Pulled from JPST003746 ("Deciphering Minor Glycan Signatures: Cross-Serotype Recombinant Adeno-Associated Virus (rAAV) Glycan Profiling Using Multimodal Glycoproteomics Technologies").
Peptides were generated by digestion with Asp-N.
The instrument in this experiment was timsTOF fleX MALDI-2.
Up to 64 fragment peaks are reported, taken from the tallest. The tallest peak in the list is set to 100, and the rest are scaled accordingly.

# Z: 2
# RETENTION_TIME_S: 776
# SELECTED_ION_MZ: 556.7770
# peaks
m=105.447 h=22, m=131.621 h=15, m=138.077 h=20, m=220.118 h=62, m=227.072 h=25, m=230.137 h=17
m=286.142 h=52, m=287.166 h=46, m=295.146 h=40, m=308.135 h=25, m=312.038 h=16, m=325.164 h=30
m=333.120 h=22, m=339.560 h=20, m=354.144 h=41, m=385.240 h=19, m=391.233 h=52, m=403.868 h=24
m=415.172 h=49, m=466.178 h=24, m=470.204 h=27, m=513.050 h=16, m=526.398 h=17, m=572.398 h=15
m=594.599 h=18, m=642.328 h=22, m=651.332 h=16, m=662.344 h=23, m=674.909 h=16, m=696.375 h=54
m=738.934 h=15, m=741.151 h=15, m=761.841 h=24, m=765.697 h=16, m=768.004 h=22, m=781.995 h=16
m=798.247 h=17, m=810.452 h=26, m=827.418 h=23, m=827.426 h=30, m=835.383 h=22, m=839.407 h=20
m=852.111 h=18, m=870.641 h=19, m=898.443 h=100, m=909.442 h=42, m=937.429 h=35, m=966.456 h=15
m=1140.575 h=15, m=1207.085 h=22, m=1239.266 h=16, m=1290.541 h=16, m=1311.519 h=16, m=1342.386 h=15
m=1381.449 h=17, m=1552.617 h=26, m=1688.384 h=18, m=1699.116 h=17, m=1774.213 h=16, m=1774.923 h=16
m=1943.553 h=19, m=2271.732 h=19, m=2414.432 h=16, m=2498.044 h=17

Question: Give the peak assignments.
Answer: b(3) at 286.142; y(6) at 642.328; y(8) at 827.418; y(9) at 898.443; b(9) at 909.442; b(10) at 966.456

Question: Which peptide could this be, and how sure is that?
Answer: DVANARPQGGQ
Certainty: 0.90